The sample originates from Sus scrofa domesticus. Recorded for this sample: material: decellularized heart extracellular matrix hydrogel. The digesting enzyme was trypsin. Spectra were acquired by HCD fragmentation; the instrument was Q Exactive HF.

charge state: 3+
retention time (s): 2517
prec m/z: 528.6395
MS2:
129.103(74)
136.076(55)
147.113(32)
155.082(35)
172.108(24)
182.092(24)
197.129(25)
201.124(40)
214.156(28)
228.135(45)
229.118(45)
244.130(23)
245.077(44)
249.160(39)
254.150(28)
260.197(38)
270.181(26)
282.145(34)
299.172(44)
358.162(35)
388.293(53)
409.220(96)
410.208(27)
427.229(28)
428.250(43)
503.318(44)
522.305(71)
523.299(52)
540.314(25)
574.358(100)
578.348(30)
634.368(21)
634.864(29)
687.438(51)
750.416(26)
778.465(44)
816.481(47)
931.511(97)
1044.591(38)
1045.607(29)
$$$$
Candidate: QAVQILDELADKLK (confidence 99%)
Modified residues: none
Elemental formula: C70H122N18O23
Calculated mass: 1582.8930 Da
Annotation:
* 574.358 = y5
* 931.511 = y8
* 409.220 = b4-H2O
* 129.103 = y1-H2O
* 522.305 = b5-H2O
* 388.293 = y3
* 687.438 = y6
* 816.481 = y7
* 229.118 = int. LD
* 228.135 = int. VQ
* 245.077 = int. DE
* 299.172 = b3
* 503.318 = y4
* 428.250 = int. LADK
* 201.124 = int. LD-CO
* 260.197 = y2
* 1044.591 = y9
* 358.162 = int. LDE
* 282.145 = b3-NH3
* 147.113 = y1
* 634.864 = y11-NH3²⁺
* 427.229 = b4
* 410.208 = b4-NH3
* 750.416 = b7-H2O
* 540.314 = b5
* 172.108 = a2
* 182.092 = b2-H2O
* 244.130 = int. DK
* 634.368 = y11-H2O²⁺